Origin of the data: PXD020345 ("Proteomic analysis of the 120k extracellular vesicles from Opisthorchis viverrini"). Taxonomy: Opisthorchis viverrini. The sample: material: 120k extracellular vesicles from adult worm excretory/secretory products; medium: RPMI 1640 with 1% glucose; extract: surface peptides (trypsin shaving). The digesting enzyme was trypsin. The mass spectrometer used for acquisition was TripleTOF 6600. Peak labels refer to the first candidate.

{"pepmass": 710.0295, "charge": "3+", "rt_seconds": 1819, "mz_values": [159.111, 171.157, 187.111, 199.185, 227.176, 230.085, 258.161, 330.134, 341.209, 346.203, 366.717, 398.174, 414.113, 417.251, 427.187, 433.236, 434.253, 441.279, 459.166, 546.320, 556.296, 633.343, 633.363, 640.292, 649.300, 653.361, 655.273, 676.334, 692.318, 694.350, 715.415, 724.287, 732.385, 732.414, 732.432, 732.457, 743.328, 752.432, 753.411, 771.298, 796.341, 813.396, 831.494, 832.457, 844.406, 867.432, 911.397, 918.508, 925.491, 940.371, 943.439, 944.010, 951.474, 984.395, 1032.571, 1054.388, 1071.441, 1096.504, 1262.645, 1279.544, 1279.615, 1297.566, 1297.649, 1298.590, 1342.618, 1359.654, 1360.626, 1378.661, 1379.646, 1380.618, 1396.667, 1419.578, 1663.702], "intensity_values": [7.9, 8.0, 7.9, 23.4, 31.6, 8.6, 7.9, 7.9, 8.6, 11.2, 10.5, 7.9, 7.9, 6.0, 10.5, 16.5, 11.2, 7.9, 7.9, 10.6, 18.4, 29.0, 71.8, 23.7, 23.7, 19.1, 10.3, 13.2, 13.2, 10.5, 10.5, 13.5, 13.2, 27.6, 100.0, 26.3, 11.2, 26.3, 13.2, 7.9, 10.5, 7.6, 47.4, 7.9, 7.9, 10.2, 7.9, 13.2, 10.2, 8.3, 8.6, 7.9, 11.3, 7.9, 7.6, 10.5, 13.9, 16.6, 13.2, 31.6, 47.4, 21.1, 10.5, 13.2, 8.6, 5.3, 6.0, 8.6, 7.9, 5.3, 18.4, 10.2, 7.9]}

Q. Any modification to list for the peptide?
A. Nope.

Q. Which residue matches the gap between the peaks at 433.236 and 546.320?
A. The interval measures 113.084 and matches leucine or isoleucine (L/I), residue mass 113.084.

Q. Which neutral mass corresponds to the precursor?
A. Multiplying (m/z − 1.00728) by 3 gives a neutral mass of 2127.067 Da.

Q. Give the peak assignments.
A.
- y3 +QAK, 346.203
- y4 +S, 433.236
- y5 +L, 546.320
- y6 +S, 633.363
- y7 +V, 732.432
- y7²⁺, 366.717
- y8 +V, 831.494
- y9 +S, 918.508
- y10 +N, 1032.571
- y12 +DD, 1262.645
- y16²⁺, 844.406
- y18²⁺ +VD, 951.474
- b2 +LI, 227.176
- b4 +VD, 441.279
- b5 +D, 556.296
- b6 +P, 653.361
- b7 +V, 752.432
- b10 +NDD, 1096.504
- b12 +NS, 1297.566
- b13 +V, 1396.667
- y13-NH3, 1359.654
- b13-H2O, 1378.661
- b13-NH3, 1379.646
- internal-VDDP, 427.187
- internal-PVNDDN, 655.273

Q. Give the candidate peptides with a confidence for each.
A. LIVDDPVNDDNSVVSLSQAK (confident, 99%)

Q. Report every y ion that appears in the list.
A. y3, y4, y5, y6, y7, y8, y9, y10, y12, y16 and y18.

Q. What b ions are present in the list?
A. b2, b4, b5, b6, b7, b10, b12 and b13.